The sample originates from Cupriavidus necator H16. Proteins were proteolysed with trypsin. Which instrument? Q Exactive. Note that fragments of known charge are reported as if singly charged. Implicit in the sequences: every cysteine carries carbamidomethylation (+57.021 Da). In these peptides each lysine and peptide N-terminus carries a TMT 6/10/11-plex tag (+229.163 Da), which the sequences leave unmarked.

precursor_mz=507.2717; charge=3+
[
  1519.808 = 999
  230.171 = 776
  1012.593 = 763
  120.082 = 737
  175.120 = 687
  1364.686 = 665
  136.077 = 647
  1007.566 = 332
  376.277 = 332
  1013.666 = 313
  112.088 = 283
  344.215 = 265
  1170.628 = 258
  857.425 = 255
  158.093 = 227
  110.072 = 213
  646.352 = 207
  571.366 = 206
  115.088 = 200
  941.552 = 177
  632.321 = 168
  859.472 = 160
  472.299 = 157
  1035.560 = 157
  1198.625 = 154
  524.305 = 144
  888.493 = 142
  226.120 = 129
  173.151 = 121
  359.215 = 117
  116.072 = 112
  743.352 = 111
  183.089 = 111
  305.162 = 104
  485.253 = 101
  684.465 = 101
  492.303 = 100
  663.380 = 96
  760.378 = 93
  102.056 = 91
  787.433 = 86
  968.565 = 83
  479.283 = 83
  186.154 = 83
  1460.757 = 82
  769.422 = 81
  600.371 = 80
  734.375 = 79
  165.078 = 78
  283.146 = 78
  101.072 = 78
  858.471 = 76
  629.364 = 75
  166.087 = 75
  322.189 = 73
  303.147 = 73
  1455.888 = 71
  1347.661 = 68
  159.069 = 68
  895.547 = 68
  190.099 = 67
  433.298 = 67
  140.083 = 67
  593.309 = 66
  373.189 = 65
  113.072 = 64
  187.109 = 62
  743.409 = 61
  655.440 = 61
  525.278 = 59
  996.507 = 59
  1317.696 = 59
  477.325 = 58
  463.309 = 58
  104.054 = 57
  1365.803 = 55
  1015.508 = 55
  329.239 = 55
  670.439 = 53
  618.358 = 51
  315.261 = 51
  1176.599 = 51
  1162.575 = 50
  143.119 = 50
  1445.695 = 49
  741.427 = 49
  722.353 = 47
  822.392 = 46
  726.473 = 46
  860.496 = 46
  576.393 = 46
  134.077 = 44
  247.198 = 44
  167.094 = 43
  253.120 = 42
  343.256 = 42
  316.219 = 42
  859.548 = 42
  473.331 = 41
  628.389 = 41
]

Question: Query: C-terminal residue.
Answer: R, that is, arginine.

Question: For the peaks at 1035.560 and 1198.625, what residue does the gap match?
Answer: The step is 163.065; tyrosine (Y) has residue mass 163.063 and matches it.

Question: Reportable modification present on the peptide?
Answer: Negative.

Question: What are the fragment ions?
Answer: 101.072 (imm. Q), 112.088 (imm. R-NH3), 120.082 (imm. F), 136.077 (imm. Y), 158.093 (y1-NH3), 175.120 (y1), 230.171 (cleaved tag), 305.162 (y2-NH3), 316.219 (a1), 322.189 (y2), 344.215 (b1), 373.189 (internal PQF), 479.283 (a2), 485.253 (y3), 632.321 (y4), 646.352 (b3-NH3), 663.380 (b3), 743.352 (y5-NH3), 743.409 (b4-NH3), 760.378 (y5), 860.496 (a5), 888.493 (b5), 996.507 (y7-NH3), 1007.566 (a6), 1035.560 (b6), 1170.628 (a7), 1176.599 (y8), 1198.625 (b7), 1519.808 (p)

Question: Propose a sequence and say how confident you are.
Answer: NYRPQFYFR, almost certain, 99%